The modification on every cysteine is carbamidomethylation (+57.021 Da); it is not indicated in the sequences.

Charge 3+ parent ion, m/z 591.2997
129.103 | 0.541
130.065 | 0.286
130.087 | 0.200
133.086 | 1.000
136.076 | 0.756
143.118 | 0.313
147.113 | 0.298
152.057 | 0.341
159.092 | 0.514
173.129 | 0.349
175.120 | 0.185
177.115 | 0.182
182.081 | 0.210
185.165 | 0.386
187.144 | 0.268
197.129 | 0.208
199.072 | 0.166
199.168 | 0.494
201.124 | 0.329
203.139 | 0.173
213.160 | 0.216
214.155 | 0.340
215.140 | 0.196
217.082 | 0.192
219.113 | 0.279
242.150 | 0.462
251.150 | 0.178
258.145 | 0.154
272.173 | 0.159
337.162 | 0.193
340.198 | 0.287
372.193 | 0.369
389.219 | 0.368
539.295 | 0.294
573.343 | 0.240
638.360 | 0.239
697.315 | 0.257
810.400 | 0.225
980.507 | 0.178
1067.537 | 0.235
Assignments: imm Y at 136.08 | a2 at 185.17 | y2 at 203.14 | b2 at 213.16 | y3 at 340.20 | y5 at 539.30 | y6 at 638.36
Proposed peptide: LVQDYGLESEVAQHLA
P(correct): 80%
Other possibilities: another sequence or form - 20%
Precursor neutral mass: 1770.877 Da

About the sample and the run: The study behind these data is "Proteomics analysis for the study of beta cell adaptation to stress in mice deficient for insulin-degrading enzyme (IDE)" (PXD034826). Sampled organism(s): Mus musculus. Protease: trypsin. Instrument of acquisition: timsTOF. These are deconvoluted peaks, so an ion of higher charge, the precursor included, can appear at its 1+ m/z.